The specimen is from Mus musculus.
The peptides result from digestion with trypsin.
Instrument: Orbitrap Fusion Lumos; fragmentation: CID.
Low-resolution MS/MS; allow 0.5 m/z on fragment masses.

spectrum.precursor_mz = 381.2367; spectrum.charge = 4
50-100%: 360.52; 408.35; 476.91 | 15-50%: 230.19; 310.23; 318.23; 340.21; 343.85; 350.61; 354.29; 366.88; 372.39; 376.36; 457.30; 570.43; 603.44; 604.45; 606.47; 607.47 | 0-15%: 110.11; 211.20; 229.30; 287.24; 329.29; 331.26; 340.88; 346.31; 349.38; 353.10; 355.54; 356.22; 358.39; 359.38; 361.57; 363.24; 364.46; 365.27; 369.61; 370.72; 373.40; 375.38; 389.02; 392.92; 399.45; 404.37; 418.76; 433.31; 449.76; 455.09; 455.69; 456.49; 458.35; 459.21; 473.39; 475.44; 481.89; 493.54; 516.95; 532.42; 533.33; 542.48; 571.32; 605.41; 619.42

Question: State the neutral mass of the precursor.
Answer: Mass (neutral) 1520.918 Da, computed as (m/z − 1.00728) × 4.

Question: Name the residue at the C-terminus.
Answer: Lysine [K].

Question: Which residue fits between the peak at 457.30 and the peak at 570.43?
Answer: Here the gap is 113.13, a match for leucine or isoleucine (L/I) with its residue mass of 113.08.

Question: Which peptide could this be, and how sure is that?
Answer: [+229.1629]-VQLHEGRPK[+229.1629], 0.99

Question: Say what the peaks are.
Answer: 376.36 [y1], 473.39 [y2], 343.85 [y4++], 408.35 [y5++], 476.91 [y6++], 318.23 [y6+++], 329.29 [b1], 457.30 [b2], 570.43 [b3], 354.29 [b4++], 542.48 [a3], 110.11 [Imm-H], 458.35 [b2 isotope], 571.32 [b3 isotope]